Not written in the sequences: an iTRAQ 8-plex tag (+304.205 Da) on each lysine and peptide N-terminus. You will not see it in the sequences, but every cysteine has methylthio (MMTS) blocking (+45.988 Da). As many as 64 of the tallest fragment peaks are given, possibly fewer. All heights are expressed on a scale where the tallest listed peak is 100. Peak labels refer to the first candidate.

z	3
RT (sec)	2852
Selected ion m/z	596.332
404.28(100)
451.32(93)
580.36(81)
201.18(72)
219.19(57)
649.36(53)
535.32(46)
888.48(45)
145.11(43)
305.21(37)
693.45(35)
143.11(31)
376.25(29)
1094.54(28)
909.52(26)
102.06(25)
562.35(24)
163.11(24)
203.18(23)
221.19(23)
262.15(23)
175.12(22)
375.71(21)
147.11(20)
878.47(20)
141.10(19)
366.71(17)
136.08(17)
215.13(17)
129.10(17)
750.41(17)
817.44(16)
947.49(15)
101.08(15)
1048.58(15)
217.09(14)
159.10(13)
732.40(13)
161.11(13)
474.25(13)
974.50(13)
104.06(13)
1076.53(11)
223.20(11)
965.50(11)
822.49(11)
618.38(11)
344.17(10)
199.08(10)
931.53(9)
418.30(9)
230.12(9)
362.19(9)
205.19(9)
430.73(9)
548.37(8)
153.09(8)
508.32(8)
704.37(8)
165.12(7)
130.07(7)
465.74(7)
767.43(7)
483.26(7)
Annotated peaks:
b1 404.28
y1 451.32
y2 580.36
b3 649.36
b2 535.32
intact tag 305.21
y3 693.45
b7 1094.54
y5 909.52
y2-H2O 562.35
b5 878.47
b4 750.41
b6-H2O 947.49
b4-H2O 732.40
b7-H2O 1076.53
b6 965.50
y4 822.49
Putative peptide: VMNTQSEIEK
Confidence: 99%
Next best: -
Chemical formula: C62[13C]14H131N19[15N]2O25S | Theoretical neutral mass: 1785.9756 Da | Intensity explained: 43% | Bond coverage: 9 of 9 | Observed mass: 1785.974 Da | Peptide ends: one end was not made by the enzyme | Stretches of unproven order: none

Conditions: Species in the dataset: Lupinus albus and Lupinus mutabilis. Digestion protease: trypsin. Instrument used: Q Exactive.